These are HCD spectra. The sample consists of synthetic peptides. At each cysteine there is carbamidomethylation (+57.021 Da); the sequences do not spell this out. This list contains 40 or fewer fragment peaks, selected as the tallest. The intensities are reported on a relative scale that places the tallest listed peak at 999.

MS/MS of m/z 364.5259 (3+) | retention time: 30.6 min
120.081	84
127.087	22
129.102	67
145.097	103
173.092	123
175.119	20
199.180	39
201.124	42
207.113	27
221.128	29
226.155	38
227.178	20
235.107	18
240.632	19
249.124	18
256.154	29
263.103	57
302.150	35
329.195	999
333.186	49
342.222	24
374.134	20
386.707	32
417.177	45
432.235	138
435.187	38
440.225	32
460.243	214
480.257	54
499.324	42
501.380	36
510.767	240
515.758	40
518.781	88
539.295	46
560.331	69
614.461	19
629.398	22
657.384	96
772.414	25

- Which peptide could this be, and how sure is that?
  ATFDPKAWR
Match probability: 0.99

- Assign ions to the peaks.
  120.081 [imm. F], 145.097 [a2], 173.092 [b2], 175.119 [y1], 221.128 [TF-CO internal], 226.155 [PK internal], 235.107 [FD-CO internal], 249.124 [TF internal], 263.103 [FD internal], 302.150 [b3-H2O], 329.195 [y5++], 386.707 [y6++], 417.177 [b4-H2O], 432.235 [y3], 435.187 [b4], 460.243 [y7++], 510.767 [y8++], 560.331 [y4], 657.384 [y5], 772.414 [y6]

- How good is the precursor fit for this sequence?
  The calculated m/z equals 364.5259; accordingly, the error equals -0.1 ppm.